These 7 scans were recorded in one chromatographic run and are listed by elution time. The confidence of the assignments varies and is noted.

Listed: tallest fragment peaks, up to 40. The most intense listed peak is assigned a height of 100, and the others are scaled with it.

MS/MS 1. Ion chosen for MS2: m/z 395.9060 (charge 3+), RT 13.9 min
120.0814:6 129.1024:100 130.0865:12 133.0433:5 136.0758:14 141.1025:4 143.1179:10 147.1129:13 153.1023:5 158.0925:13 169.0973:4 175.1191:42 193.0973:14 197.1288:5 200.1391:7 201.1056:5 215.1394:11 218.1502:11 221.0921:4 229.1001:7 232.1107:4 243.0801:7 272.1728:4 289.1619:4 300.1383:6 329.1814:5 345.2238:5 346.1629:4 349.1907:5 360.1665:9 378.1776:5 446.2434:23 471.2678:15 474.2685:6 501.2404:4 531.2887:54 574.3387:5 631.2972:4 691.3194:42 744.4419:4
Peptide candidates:
- AKE[Methyl]LGVKPMAK, probability 45%
- AK[Methyl]ELGVKPMAK, probability 15%
- AKELGVK[Methyl]PMAK, probability 10%
The site of the modification is ambiguous.
What each peak is (best match): y1-H2O = 129.10; y1-NH3 = 130.09; y1 = 147.11; b2 = 200.14; y2 = 218.15; y3 = 349.19; y4 = 446.24; y5 = 574.34

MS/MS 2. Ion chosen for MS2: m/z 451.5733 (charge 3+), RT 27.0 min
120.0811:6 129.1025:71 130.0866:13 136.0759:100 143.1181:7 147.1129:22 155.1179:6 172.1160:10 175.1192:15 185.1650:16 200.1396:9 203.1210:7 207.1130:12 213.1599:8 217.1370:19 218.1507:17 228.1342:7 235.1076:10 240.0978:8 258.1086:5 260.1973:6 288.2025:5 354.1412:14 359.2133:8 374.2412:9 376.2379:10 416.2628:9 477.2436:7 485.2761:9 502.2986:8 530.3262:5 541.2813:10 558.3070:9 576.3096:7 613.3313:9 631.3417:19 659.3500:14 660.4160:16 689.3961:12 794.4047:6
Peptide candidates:
- KMVQAYEQNLK via the M+1 peak, probability 99%
Order not fixed by the main ion series: K1-V3, Q4-A5
What each peak is: y1-H2O = 129.10; y1-NH3 = 130.09; imm Y = 136.08; y1 = 147.11; internal-VQ-CO = 200.14; internal-AY-CO = 207.11; internal-VQ = 228.13; internal-AY = 235.11; internal-EQ-H2O = 240.10; internal-EQ = 258.11; y2 = 260.20; b3 = 359.21; y3 = 374.24; y4-NH3 = 485.28; y4 = 502.30; b5-NH3 = 541.28; b5 = 558.31; y5-H2O = 613.33; y5 = 631.34; y6 = 794.40

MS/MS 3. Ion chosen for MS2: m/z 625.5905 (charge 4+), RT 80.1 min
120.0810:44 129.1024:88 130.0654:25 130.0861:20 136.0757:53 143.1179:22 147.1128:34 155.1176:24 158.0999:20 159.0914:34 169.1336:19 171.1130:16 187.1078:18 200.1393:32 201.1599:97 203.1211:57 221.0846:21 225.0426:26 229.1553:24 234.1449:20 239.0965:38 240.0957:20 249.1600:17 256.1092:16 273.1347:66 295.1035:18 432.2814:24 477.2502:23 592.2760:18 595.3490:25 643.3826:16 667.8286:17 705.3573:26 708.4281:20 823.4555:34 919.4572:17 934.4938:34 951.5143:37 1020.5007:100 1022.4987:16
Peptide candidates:
- IKEPSIGLVNIGTEEEKGNELTK via the M+1 peak, probability 45%
What each peak is: y1-H2O = 129.10; y1-NH3 = 130.09; y1 = 147.11; y12^2+ = 667.83

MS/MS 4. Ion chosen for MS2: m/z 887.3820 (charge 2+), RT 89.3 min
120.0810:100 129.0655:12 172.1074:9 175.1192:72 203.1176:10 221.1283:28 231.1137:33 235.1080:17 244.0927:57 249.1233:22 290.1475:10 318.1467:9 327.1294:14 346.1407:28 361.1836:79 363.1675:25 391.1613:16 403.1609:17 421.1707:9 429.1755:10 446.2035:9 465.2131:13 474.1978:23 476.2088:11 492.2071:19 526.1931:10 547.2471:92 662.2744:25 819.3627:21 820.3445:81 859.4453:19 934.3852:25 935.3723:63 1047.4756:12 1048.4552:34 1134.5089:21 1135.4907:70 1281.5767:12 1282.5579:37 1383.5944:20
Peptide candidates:
- AGDFTFSIDGTN[Deamidated]ADADR, probability 99%
Order not fixed by the main ion series: A1-G2, G10-T11
What each peak is: imm F = 120.08; b2 = 129.07; y1 = 175.12; internal-FT-CO = 221.13; internal-FT-H2O = 231.11; internal-FS = 235.11; b3 = 244.09; internal-FT = 249.12; y2 = 290.15; y3 = 361.18; a4 = 363.17; b4 = 391.16; internal-GDFT = 421.17; b5-H2O = 474.20; y4 = 476.21; b5 = 492.21; y5 = 547.25; y6 = 662.27; y8 = 820.34; y9 = 935.37; y10 = 1048.46; y11 = 1135.49; y12 = 1282.56; y13 = 1383.59

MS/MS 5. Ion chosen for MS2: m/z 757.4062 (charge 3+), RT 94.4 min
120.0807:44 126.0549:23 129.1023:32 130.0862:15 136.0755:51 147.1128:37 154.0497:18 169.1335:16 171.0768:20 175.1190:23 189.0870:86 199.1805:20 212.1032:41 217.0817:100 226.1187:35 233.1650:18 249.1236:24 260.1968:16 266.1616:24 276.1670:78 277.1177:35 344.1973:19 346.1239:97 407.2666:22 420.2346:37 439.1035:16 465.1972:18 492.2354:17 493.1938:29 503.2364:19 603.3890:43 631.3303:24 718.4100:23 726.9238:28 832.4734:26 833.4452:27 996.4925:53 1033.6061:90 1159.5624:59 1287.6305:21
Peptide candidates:
- SEEFIPNPGHKPGYLPVFLK via the M+1 peak, probability 99%
Order not fixed by the main ion series: S1-E2, P6-N7, P8-K11, P12-L15, P16-V17
What each peak is: imm F = 120.08; y1-H2O = 129.10; y1-NH3 = 130.09; imm Y = 136.08; y1 = 147.11; a2 = 189.09; internal-PN = 212.10; b2 = 217.08; internal-EF-CO = 249.12; y2 = 260.20; internal-HK = 266.16; internal-EF = 277.12; internal-PVF = 344.20; b3 = 346.12; y3 = 407.27; internal-PGHK = 420.23; a4 = 465.20; b4 = 493.19; internal-PNPGH = 503.24; y5 = 603.39; internal-PNPGHK = 631.33; y13-NH3^2+ = 718.41; y13^2+ = 726.92; y15^2+ = 832.47; b18-H2O^2+ = 996.49; y9 = 1033.61

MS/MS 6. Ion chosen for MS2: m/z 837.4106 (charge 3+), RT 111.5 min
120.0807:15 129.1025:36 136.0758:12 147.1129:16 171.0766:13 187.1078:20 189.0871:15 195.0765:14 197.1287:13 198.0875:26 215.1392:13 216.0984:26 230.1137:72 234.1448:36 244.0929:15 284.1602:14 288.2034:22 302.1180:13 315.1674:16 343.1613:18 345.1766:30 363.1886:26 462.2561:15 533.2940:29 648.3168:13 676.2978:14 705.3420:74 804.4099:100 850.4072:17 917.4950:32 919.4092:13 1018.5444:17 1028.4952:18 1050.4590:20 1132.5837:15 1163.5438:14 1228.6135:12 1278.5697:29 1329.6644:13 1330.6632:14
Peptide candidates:
- STMENLKDMIDVNTIVGDAVESK via the M+1 peak, probability 99%
Order not fixed by the main ion series: S1-T2, M3-L6, K7-M9
What each peak is: y1-H2O = 129.10; y1 = 147.11; b2-H2O = 171.08; b2 = 189.09; internal-TI-H2O = 197.13; internal-NT-H2O = 198.09; internal-TI = 215.14; internal-NT = 216.10; y2 = 234.14; internal-EN = 244.09; b3-H2O = 302.12; internal-VNT = 315.17; internal-VGDA = 343.16; y3-H2O = 345.18; y3 = 363.19; y4 = 462.26; y5 = 533.29; y6 = 648.32; b6 = 676.30; y7 = 705.34; y8 = 804.41; y9 = 917.50; y10 = 1018.54; b9 = 1050.46; y11 = 1132.58; b10 = 1163.54; b11 = 1278.57; y13-NH3 = 1329.66; y13-NH3 iso1 = 1330.66

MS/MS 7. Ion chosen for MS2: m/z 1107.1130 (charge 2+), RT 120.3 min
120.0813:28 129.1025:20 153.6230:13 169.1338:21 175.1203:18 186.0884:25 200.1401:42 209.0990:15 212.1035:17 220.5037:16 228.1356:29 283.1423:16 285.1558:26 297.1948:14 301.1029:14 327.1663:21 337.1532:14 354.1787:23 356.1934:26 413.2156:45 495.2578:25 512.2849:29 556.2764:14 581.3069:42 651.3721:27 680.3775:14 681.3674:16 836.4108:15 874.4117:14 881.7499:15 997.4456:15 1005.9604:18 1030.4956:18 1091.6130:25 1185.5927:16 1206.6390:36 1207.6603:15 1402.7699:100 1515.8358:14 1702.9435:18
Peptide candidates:
- NIQGVSVIPVN[Deamidated]NLNVYDLLK, probability 80%
What each peak is: y1-H2O = 129.10; internal-QG = 186.09; a2 = 200.14; b2 = 228.14; internal-QGV = 285.16; b3 = 356.19; b4 = 413.22; b5-NH3 = 495.26; b5 = 512.28; b6-H2O = 581.31; y5 = 651.37; b7-H2O = 680.38; y9 = 1091.61; y10 = 1206.64; y12 = 1402.77; y13 = 1515.84

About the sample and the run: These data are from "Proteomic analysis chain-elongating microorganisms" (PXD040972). Cell pellets lysed by bead beating in TEAB/NaDOC/B-PER, TCA precipitation, reduction, alkylation, trypsin digestion, HLB SPE; nanoLC C18 (EASY-nLC 1200) with Q Exactive Plus Orbitrap, DDA top 10, label-free quantification. Sample details: organism: Clostridium kluyveri-dominated enrichment culture; material: cell pellet; medium: mineral medium. The proteins were cleaved with trypsin. How were the ions fragmented? By HCD.